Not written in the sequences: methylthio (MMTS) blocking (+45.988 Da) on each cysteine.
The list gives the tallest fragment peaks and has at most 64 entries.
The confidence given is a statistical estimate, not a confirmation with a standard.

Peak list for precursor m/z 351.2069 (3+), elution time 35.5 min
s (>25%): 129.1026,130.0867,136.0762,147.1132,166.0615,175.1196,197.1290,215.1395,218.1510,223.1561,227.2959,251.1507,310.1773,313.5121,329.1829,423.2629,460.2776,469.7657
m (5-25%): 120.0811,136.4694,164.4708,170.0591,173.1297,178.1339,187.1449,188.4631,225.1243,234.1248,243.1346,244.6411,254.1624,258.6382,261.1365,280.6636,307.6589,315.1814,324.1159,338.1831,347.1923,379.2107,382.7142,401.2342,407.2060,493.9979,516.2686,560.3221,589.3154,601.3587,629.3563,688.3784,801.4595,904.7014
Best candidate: LHLQHLYK (prob. 99%)
Elemental formula: C50H78N14O11; Precursor mass error: +1.3 ppm; Backbone bonds with an ion: 7 of 7; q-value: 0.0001; Precursor neutral mass: 1050.599 Da; Residues whose order the peaks leave open: none
Fragment annotation: 129.1026 -> y1-H2O, 147.1132 -> y1, 251.1507 -> b2, 136.0762 -> Y immonium, 130.0867 -> y1-NH3, 313.5121 -> y7^3, 310.1773 -> y2, 223.1561 -> a2, 469.7657 -> y7^2, 423.2629 -> y3, 379.2107 -> internal-HLQ, 629.3563 -> b5, 560.3221 -> y4, 601.3587 -> a5, 516.2686 -> internal-HLQH, 401.2342 -> y6^2, 688.3784 -> y5, 280.6636 -> y4^2, 801.4595 -> y6, 315.1814 -> b5^2

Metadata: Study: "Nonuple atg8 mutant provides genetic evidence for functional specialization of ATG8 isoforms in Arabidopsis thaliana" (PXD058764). The sample material stems from Arabidopsis thaliana. Proteins were proteolysed with trypsin. The mass spectrometer used was Orbitrap Exploris 480, with HCD as the fragmentation method.